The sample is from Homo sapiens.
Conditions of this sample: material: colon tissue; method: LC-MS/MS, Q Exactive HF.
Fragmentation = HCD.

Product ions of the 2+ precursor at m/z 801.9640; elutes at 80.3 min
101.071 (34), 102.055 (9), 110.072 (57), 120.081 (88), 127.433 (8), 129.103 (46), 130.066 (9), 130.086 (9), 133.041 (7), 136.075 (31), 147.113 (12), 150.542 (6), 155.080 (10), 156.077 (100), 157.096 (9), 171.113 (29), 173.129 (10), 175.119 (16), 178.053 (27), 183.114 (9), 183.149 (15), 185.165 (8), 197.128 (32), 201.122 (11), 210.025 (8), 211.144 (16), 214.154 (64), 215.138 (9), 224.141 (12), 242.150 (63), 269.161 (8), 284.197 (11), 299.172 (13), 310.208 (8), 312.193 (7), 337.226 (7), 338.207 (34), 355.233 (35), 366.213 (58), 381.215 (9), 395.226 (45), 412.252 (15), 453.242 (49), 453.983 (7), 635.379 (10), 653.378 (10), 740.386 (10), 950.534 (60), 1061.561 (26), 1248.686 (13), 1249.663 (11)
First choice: QLLGLQPISTVSPLH 99%
PTMs: none
Monoisotopic mass: 1601.9141 Da
Precursor mass error: -0.4 ppm
Share of listed intensity explained: 67%
Bond coverage: 9 of 14
Source protein: Protein mono-ADP-ribosyltransferase PARP4 (PARP4, Q9UKK3)
Organism: Homo sapiens
Neutral mass: 1601.913 Da
Peak assignments: 156.077: y1+, 214.154: a2+, 242.150: b2+, 950.534: y9+, 366.213: y3+, 110.072: Imm-H, 453.242: y4+, 395.226: b4-NH3+, 355.233: b3+, 101.071: a1+, 338.207: b3-NH3+, 171.113: int(LG), 1061.561: y10-NH3+, 211.144: int(PI), 412.252: b4+, 183.149: int(PI-CO), 299.172: int(GLQ), 1248.686: y12+, 224.141: b2-H2O+, 284.197: int(LLG), 201.122: int(IS), 635.379: b6-H2O+, 740.386: y7+, 173.129: int(IS-CO), 183.114: int(IS-H2O), 269.161: y2+, 337.226: b3-H2O+